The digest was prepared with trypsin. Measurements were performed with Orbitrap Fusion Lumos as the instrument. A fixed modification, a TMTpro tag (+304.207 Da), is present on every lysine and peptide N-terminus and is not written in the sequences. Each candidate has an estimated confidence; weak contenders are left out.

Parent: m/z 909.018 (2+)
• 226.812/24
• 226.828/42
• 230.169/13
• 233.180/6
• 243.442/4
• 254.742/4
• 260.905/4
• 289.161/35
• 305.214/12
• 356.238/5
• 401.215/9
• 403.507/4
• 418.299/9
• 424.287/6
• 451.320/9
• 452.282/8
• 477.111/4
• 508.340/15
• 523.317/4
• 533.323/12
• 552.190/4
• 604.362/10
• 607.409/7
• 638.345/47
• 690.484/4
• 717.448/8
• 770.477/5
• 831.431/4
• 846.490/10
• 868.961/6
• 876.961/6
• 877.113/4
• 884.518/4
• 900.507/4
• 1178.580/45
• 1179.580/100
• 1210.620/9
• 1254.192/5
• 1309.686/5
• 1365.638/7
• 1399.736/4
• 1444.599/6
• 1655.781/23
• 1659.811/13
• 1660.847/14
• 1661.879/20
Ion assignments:
451.32  y1
508.34  y2
607.41  y3
770.48  y4
884.52  y5
1399.74  y10
418.30  b1
533.32  b2
604.36  b3
717.45  b4
846.49  b5
1210.62  b8
1309.69  b9
900.51  parent-NH3²⁺
305.21  cleaved tag
Top hit: LN(deam)AIESNYVGK (confidence 0.99)
Chemical formula: C69[13C]14H135N15[15N]4O25
Calculated mass: 1816.0228 Da
Bond coverage: 10 of 10
Observed mass: 1816.021 Da